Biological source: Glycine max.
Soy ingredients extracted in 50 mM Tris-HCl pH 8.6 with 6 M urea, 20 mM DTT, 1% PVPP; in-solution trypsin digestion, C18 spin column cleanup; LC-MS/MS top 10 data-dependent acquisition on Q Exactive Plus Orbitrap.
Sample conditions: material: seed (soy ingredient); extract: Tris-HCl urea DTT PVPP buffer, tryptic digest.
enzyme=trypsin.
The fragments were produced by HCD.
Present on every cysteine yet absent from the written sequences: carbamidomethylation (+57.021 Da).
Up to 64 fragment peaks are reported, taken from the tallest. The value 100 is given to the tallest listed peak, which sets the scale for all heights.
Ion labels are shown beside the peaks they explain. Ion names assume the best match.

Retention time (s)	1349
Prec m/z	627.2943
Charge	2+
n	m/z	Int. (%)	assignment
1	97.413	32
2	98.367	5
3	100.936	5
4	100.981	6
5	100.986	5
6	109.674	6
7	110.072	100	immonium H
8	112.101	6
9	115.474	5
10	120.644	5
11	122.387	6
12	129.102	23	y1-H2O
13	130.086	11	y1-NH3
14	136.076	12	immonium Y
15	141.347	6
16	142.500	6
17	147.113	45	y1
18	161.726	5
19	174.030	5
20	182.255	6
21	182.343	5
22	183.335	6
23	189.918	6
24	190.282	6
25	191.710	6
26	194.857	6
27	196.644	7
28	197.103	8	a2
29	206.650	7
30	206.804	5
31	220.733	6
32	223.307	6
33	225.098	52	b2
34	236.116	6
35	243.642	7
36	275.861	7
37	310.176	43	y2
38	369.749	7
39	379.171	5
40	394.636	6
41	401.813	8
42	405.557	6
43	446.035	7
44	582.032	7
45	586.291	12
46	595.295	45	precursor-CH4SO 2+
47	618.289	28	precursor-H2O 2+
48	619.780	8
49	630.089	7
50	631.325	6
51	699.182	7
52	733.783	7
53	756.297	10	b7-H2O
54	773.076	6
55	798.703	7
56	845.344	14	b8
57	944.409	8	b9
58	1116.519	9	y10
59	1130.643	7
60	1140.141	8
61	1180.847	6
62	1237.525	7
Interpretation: HSVEM(ox)SSAVYK
Estimated probability: 99%
Calculated mass: 1252.5758 Da | Precursor error: -1.4 ppm | Matched intensity: 55% | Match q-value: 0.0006 | Precursor neutral mass: 1252.574 Da | Order not shown by the fragments: V3-A8